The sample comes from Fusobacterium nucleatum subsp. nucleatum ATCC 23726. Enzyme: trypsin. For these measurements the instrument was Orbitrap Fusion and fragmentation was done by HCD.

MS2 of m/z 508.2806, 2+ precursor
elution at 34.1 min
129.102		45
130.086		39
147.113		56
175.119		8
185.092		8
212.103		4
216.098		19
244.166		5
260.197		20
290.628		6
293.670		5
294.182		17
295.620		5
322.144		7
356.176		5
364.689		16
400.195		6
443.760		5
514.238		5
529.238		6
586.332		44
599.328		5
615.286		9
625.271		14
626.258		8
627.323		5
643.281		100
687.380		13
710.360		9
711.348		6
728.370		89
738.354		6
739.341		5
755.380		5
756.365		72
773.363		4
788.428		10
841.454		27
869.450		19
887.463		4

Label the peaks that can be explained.
b5+ 643.281 | a6+ 728.370 | b6+ 756.365 | y1+ 147.113 | y1-H2O+ 129.102 | y1-NH3+ 130.086 | a7+ 841.454 | y2+ 260.197 | b7+ 869.450 | a2+ 216.098 | b5-H2O+ 625.271 | a5+ 615.286 | b5-NH3+ 626.258 | b5++ 322.144 | b6-H2O+ 738.354 | b4+ 529.238 | b3+ 400.195 | y7++ 443.760 | internal-NREN 514.238 | b6-NH3+ 739.341 | y4++ 244.166

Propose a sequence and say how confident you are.
ENRENILK - very strong

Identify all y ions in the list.
y1, y2, y4 and y7.